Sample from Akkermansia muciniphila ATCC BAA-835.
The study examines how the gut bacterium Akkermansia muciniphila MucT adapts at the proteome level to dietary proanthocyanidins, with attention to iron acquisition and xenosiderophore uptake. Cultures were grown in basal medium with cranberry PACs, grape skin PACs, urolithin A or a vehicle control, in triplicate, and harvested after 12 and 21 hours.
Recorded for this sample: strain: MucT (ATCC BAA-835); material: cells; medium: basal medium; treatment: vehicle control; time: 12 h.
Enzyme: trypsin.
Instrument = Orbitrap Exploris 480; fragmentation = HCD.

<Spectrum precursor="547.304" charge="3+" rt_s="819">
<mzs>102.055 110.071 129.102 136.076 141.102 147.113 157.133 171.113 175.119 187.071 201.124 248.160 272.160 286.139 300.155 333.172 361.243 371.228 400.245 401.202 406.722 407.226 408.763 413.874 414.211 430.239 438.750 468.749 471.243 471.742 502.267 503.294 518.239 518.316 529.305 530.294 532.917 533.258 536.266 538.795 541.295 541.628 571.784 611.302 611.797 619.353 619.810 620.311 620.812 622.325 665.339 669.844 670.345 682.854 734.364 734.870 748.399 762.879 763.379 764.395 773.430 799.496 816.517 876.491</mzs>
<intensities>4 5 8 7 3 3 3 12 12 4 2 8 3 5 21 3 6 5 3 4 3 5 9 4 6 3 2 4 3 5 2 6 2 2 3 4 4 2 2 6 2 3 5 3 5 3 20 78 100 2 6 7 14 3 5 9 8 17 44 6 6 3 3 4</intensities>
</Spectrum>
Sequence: ERLEHVKETPFVR - very likely, 90%
Theoretical neutral mass: 1638.8842 Da
Explained intensity: 12%
Cleavages seen: 6 of 12
Organism: Akkermansia muciniphila
Observed mass: 1638.890 Da
Order not fixed by the main ion series: E1-H5, P10-V12
Peaks accounted for: 175.12: y1; 518.32: y4; 619.35: y5; 748.40: y6; 876.49: y7; 438.75: y7(2+); 665.34: b5; 333.17: b5(2+); 764.40: b6; 430.24: y7-NH3(2+); 502.27: b8-H2O(2+); 102.06: a1; 541.30: p-H2O(3+); 541.63: p-NH3(3+); 110.07: imm. H